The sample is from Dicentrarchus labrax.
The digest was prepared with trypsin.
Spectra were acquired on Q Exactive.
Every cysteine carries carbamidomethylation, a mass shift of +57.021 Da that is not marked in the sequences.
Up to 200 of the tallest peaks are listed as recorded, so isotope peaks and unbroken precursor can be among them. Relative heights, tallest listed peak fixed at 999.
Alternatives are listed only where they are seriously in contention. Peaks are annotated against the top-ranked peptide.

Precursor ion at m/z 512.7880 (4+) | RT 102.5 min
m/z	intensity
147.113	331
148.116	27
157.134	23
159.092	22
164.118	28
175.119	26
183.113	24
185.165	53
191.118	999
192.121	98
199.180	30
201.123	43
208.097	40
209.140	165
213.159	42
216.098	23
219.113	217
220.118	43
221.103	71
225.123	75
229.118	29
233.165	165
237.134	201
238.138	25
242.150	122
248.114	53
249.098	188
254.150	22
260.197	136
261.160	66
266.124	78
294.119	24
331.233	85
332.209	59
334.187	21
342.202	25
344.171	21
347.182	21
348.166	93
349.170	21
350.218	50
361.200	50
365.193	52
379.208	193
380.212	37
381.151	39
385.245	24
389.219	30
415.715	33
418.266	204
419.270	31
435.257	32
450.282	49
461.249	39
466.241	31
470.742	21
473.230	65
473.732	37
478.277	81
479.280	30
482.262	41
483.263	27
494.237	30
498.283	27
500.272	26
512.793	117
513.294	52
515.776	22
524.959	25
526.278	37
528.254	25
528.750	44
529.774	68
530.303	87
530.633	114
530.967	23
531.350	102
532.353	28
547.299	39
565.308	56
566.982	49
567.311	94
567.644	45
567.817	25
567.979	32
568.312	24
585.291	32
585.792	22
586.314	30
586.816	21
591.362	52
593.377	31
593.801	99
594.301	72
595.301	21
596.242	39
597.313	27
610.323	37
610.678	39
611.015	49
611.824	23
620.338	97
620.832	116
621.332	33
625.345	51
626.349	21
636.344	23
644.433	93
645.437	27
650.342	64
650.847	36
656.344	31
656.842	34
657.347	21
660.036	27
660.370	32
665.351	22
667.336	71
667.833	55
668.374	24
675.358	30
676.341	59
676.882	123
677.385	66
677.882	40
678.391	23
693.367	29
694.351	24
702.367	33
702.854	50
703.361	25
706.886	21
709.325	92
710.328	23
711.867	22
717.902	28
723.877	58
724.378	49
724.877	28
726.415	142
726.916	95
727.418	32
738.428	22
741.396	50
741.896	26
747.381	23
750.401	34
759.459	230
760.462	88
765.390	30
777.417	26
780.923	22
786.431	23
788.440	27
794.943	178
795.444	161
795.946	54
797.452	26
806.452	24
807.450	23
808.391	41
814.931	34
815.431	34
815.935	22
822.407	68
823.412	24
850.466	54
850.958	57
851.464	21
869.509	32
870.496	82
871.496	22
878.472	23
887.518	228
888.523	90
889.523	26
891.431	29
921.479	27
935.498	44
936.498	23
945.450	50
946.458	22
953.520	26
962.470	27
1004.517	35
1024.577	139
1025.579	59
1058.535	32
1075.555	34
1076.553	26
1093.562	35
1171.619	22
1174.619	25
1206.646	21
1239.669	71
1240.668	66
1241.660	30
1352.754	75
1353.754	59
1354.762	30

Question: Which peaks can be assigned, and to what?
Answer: 147.11 y1 +K; 260.20 y2 +I; 331.23 y3 +A; 418.27 y4 +S; 531.35 y5 +L; 644.43 y6 +L; 759.46 y7 +D; 887.52 y8 +Q; 1239.67 y11 +SQH; 620.34 y11++; 1352.75 y12 +L; 676.88 y12++; 726.42 y13++ +V; 794.94 y14++ +H; 530.30 y14+++; 610.68 y16+++ +LQ; 219.11 b2 +AF; 597.31 b5 +LQH; 702.85 b12++; 201.12 y4-NH3++; 869.51 y8-H2O; 870.50 y8-NH3; 435.26 y8-H2O++; 611.82 y11-NH3++; 717.90 y13-NH3++; 786.43 y14-NH3++; 850.47 y15-NH3++; 191.12 a2; 185.17 VL-CO internal; 209.14 HV-CO internal; 213.16 VL internal; 216.10 SQ internal; 229.12 DL internal; 233.17 FL-CO internal; 237.13 HV internal; 242.15 LQ internal; 261.16 FL internal; 266.12 QH internal; 342.20 DLL internal; 350.22 HVL internal; 365.19 QHV internal; 379.21 LQH internal; 381.15 HQD internal; 385.25 LLSA internal; 389.22 FLQ internal; 466.24 LSQH internal; 478.28 LQHV internal; 494.24 HQDL internal; 526.28 FLQH internal; 148.12 y1 isotope; 192.12 a2 isotope; 220.12 b2 isotope; 238.14 HV internal isotope; 380.21 LQH internal isotope; 419.27 y4 isotope; 479.28 LQHV internal isotope; 530.63 y14+++ isotope; 530.97 y14+++ 2nd isotope; 532.35 y5 isotope; 611.02 y16+++ isotope; 645.44 y6 isotope; 677.39 y12++ isotope; 677.88 y12++ 2nd isotope; 703.36 b12++ isotope; 726.92 y13++ isotope; 727.42 y13++ 2nd isotope; 760.46 y7 isotope; 795.44 y14++ isotope; 795.95 y14++ 2nd isotope; 871.50 y8-NH3 isotope; 888.52 y8 isotope; 889.52 y8 2nd isotope; 1240.67 y11 isotope; 1353.75 y12 isotope; 1354.76 y12 2nd isotope

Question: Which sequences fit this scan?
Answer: AFLQHVLSQHQDLLSAIK [almost certain, 99%]

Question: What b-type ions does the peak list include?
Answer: b2, b5 and b12.

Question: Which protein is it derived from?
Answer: ATP synthase subunit alpha (LOC127376068, A0A8C4HGE2), residues 533 to 550.

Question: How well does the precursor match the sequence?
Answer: +0.7 ppm, based on a calculated m/z of 512.7876.

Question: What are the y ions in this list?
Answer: y1, y2, y3, y4, y5, y6, y7, y8, y11, y12, y13, y14 and y16.